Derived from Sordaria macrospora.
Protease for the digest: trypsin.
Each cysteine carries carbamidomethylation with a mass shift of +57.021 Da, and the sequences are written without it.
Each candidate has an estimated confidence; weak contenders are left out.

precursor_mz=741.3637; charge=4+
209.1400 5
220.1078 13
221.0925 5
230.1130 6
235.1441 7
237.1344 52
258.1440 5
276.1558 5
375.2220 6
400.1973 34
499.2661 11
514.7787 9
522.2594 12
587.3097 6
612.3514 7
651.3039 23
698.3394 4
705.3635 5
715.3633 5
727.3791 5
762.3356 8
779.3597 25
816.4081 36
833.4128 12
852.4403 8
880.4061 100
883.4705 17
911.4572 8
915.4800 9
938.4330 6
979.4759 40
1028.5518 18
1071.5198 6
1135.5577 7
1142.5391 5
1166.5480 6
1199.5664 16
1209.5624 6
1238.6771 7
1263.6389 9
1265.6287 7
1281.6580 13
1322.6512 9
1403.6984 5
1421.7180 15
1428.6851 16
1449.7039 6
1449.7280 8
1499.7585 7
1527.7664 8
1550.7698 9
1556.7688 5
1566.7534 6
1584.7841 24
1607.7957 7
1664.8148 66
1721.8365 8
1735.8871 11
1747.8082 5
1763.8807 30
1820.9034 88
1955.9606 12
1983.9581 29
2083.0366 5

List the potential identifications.
VHYVLDRPPEGWTGGVGYVTQEM(+15.99)VEK
P(correct): 99%

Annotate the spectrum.
880.4061 -> y(7) | 1820.9034 -> b(17) | 1664.8148 -> b(15) | 237.1344 -> b(2) | 979.4759 -> y(8) | 816.4081 -> y(7)-64 | 400.1973 -> b(3) | 1763.8807 -> b(16) | 1983.9581 -> b(18) | 779.3597 -> y(6) | 651.3039 -> y(5) | 883.4705 -> b(7) | 1199.5664 -> y(10) | 522.2594 -> y(4) | 1735.8871 -> a(16) | 499.2661 -> b(4) | 1263.6389 -> b(11) | 1550.7698 -> b(13) | 915.4800 -> y(8)-64 | 762.3356 -> y(6)-17 | 1449.7280 -> b(12) | 1607.7957 -> b(14) | 612.3514 -> b(5) | 1135.5577 -> y(10)-64 | 230.1130 -> TQ internal | 375.2220 -> y(3) | 276.1558 -> y(2) | 727.3791 -> b(6) | 221.0925 -> GY internal | 1142.5391 -> y(9) | 209.1400 -> a(2) | 258.1440 -> y(2)-18 | 2083.0366 -> b(19) | 715.3633 -> y(6)-64